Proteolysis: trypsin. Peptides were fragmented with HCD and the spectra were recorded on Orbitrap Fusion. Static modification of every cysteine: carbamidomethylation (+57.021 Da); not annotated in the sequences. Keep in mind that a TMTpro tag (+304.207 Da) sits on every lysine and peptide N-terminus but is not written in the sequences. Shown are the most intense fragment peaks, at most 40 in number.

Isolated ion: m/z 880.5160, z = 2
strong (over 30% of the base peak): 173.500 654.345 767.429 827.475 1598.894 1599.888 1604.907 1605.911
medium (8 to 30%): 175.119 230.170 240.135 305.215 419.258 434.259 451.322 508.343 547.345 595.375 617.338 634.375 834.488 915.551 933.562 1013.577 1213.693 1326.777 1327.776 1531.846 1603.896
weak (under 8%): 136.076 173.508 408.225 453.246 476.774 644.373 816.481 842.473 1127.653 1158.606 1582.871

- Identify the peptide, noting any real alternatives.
  EISLSVPIGGGASLR - 0.99

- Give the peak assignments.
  [(827.475, "y(9)"), (434.259, "b(1)"), (1213.693, "y(13)"), (1013.577, "y(11)"), (834.488, "b(5)"), (175.119, "y(1)"), (634.375, "b(3)"), (305.215, "cleaved tag"), (933.562, "b(6)"), (547.345, "b(2)"), (915.551, "b(6)-H2O"), (1326.777, "y(14)"), (617.338, "y(7)"), (816.481, "b(5)-H2O"), (453.246, "PIGGGA internal")]

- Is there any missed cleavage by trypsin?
  No site was missed.

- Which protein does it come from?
  Borealin (Cdca8, Q8BHX3), residues 235 to 249.

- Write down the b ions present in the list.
  b1, b2, b3, b5 and b6.

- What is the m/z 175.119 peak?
  m/z 175.119 corresponds to y(1), i.e. the last residue (R), charge 1+.